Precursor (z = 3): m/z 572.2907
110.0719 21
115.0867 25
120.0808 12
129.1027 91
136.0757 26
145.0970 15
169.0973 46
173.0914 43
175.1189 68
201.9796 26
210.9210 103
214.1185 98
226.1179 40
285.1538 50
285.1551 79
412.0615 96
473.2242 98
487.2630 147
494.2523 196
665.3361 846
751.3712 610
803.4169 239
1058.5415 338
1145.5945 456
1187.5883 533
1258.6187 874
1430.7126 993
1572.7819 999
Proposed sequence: AAAATAAEAAAGGAGGGASRR (good)
Elemental formula: C67H115N27O26; Theoretical neutral mass: 1713.8507 Da; Bonds covered: 9 of 20; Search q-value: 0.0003; Taxon: Chlamydomonas reinhardtii; Neutral mass: 1713.850 Da; Order taken from the database: A10-R20
Explained peaks: 1572.78 -> y19; 1430.71 -> y17; 1258.62 -> y15; 665.34 -> y16++; 751.37 -> y18++; 1187.59 -> y14; 1058.54 -> y13; 494.25 -> y12++; 214.12 -> b3; 285.16 -> b4; 175.12 -> y1; 173.09 -> int. AT; 115.09 -> a2; 145.10 -> int. AT-CO

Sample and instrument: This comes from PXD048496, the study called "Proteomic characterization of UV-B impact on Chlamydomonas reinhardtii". Source organism: Chlamydomonas reinhardtii. Conditions of this sample: material: cells, membrane-enriched pellet; treatment: control (UV-B blocked); time: 16 h; medium: High Salt Medium. Enzyme: trypsin. Instrument of acquisition: Q Exactive HF.